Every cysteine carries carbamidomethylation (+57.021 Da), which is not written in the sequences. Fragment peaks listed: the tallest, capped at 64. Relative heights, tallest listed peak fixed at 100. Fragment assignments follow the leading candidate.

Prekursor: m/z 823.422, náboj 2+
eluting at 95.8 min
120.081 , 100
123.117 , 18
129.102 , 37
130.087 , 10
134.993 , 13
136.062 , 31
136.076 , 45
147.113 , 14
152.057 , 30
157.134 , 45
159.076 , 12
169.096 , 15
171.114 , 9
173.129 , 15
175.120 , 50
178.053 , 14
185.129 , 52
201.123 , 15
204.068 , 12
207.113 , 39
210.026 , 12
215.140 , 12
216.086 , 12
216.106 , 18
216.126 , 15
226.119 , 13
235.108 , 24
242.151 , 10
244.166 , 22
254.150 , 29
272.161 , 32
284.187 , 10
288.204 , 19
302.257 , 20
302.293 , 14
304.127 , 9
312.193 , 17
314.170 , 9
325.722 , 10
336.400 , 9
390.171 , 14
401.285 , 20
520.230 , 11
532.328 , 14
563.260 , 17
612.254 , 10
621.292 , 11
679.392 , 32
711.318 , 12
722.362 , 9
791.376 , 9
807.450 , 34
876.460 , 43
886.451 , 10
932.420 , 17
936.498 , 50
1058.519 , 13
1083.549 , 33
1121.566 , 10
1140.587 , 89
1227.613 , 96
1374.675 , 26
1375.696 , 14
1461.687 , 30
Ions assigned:
y1 +R 175.12
y2 +L 288.20
y3 +L 401.29
y4 +M 532.33
y5 +F 679.39
y6 +Q 807.45
y7 +E 936.50
y8 +F 1083.55
y9 +G 1140.59
y10 +S 1227.61
y11 +F 1374.68
b2 +LA 185.13
b3 +S 272.16
y12-18^2+ 722.36
b3-18 254.15
a2 157.13
a3 244.17
int(AS) 159.08
int(SF-28) 207.11
int(SF) 235.11
F immonium 120.08
ID: LASFSGFEQFMLLR
Posterior probability: 99%
Formula: C77H116N18O20S | Matched intensity: 55% | Cleavages seen: 12 of 13 | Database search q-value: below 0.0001 | Protein: Antibiotic biosynthesis monooxygenase (Esi_0000_0313, D8LB88) | Protein positions: 9-22 | Species: Ectocarpus siliculosus | Observed mass: 1644.829 Da | Order taken from the database: L1-A2

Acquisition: Material from Ectocarpus siliculosus was analysed. Conditions of this sample: strain: Ec32; material: histones from isolated nuclei; extract: acid-extracted histones, SDS-PAGE gel band, protease digest. The digestion used trypsin. Measured on Q Exactive HF-X (HCD).